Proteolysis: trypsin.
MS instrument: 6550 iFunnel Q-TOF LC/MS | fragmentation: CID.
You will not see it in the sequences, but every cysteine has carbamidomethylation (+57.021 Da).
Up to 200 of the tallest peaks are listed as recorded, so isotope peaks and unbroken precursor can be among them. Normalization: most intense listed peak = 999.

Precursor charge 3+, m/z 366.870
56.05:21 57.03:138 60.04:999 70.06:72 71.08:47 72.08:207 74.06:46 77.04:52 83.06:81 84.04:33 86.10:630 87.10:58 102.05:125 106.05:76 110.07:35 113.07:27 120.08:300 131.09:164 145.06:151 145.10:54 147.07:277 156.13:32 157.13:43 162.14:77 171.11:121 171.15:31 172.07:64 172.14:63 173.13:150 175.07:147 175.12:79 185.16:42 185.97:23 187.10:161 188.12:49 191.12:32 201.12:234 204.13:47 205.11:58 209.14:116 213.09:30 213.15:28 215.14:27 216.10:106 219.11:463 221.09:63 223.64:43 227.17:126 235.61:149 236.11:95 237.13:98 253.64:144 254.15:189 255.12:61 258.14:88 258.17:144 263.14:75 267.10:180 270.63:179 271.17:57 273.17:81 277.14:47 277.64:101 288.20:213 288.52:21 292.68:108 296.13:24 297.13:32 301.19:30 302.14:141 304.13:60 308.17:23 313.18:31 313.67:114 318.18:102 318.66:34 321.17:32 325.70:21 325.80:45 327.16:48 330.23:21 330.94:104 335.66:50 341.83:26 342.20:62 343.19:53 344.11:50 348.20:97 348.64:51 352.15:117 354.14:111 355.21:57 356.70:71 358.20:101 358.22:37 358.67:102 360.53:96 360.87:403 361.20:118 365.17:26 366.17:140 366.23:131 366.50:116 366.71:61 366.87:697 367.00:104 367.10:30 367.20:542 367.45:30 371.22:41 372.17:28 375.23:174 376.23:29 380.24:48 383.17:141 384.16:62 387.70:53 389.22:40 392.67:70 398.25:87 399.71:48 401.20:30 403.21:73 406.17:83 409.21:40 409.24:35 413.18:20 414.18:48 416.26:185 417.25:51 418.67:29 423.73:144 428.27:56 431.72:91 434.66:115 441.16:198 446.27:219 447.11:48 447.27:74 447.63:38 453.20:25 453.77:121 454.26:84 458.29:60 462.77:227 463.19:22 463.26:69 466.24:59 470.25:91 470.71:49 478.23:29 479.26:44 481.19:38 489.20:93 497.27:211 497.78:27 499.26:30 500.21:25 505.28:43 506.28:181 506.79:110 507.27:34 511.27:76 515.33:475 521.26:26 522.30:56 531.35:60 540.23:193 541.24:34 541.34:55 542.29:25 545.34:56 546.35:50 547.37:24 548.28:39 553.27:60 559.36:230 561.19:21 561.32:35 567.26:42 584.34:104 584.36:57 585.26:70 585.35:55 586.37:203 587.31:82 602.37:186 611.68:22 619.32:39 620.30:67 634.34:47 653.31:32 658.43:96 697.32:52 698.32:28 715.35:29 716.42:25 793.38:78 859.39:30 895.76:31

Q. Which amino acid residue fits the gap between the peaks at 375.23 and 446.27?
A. The residue matching the gap of 71.04 is alanine (A), residue mass 71.04.

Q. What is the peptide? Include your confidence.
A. SSEHVLASLR - 0.99

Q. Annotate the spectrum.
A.
60.04 imm(S)
86.10 imm(L/I)
360.87 p-18^3
147.07 a2
559.36 y5
462.77 y8^2
446.27 y4
288.20 y2
497.27 y9-18^2
72.08 imm(V)
441.16 b4
540.23 b5
506.28 y9^2
270.63 b5^2
375.23 y3
175.07 b2
361.20 p-18^3 isotope
354.14 int SEH
506.79 y9^2 isotope
658.43 y6
398.25 y7^2
175.12 y1
793.38 b8-18
221.09 b4^2
87.10 imm(L/I) isotope
541.34 y5-18
188.12 y3^2
327.16 b6^2
479.26 int EHVL
223.64 y4^2
110.07 imm(H)
653.31 b6
376.23 y3 isotope
497.78 y9-18^2 isotope

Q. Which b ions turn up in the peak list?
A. b2, b4, b5 and b6.

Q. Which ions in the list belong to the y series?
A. y1, y2, y3, y4, y5, y6, y7, y8 and y9.

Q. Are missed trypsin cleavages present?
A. No.

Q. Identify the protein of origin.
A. Acyl-CoA-binding domain-containing protein (L484_013526, W9QP77, Morus notabilis), residues 9 to 18; number of other genes with the same peptide: 1.